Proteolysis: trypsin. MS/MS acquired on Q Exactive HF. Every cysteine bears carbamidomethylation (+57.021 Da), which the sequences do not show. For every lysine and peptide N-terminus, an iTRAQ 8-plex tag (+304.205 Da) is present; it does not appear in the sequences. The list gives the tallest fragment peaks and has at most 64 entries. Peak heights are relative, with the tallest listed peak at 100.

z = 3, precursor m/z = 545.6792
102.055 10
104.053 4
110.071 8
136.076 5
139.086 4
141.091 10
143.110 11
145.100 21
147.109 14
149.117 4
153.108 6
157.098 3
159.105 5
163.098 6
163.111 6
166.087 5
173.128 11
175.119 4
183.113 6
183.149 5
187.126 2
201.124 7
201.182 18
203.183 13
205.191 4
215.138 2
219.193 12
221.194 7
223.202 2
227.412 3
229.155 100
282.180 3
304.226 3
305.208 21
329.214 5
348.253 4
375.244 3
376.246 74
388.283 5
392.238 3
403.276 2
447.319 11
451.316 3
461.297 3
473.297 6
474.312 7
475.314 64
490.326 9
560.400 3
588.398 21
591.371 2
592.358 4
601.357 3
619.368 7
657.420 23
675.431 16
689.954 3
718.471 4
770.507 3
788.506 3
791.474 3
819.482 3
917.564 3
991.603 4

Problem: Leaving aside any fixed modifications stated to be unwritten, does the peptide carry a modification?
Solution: Negative.

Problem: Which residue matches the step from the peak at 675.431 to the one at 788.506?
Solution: Difference 113.075, in line with leucine or isoleucine (L/I) (residue mass 113.084).

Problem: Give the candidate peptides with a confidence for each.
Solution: AVISLEGKPL (99%)

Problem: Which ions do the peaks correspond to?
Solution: 102.055 Imm-E, 173.128 internal-IS-CO, 183.113 internal-IS-H2O, 201.124 internal-IS, 229.155 y2, 305.208 cleaved tag, 348.253 a1, 376.246 b1, 447.319 a2, 475.314 b2, 490.326 internal-GK, 560.400 a3, 588.398 b3, 601.357 internal-EGK-H2O, 619.368 internal-EGK, 657.420 b4-H2O, 675.431 b4, 718.471 y4, 770.507 b5-H2O, 788.506 b5, 917.564 b6

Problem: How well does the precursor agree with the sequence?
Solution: The calculated m/z equals 545.6815; accordingly, the error equals -4.3 ppm.